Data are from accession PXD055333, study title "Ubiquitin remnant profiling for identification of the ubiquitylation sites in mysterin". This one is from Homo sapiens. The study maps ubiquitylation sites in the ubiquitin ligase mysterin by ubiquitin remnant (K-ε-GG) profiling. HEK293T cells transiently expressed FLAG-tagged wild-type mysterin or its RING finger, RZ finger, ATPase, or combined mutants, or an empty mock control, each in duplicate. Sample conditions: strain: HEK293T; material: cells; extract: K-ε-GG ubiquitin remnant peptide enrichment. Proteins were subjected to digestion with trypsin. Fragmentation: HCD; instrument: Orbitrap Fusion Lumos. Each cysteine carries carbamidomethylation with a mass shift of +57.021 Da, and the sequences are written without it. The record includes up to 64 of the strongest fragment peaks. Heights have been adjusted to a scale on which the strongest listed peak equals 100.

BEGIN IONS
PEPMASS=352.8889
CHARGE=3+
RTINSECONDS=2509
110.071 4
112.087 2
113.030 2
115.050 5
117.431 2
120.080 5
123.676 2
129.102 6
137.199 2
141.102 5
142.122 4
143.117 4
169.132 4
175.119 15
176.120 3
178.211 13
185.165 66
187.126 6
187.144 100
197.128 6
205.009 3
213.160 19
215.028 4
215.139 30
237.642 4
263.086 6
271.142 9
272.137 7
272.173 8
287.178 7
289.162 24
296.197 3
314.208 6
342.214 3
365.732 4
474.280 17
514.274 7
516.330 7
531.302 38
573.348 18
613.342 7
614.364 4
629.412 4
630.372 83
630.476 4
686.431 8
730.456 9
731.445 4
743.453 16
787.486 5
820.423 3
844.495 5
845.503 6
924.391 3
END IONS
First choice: VITLVK(+114.04)NR, near certain
PTMs: a diglycine remnant of ubiquitin on K6; Chemical formula: C46H85N15O13; Monoisotopic mass: 1055.6451 Da; Matched intensity: 69%; Protein: Dolichyl-phosphate beta-glucosyltransferase (ALG5, Q9Y673); Position in protein: 134-141; Observed mass: 1055.645 Da; Residues the ladder does not order: V1-I2
What each peak is:
187.144	internal-IT-CO
630.372	y4
185.165	a2
531.302	y3
215.139	internal-IT
289.162	y2
213.160	b2
743.453	y5
175.119	y1
514.274	y3-NH3
272.137	y2-NH3
613.342	y4-NH3
314.208	b3
197.128	internal-IT-H2O
844.495	y6
176.120	y1 M+1
342.214	internal-VK(+114.04)
296.197	b3-H2O
112.087	immonium R-NH3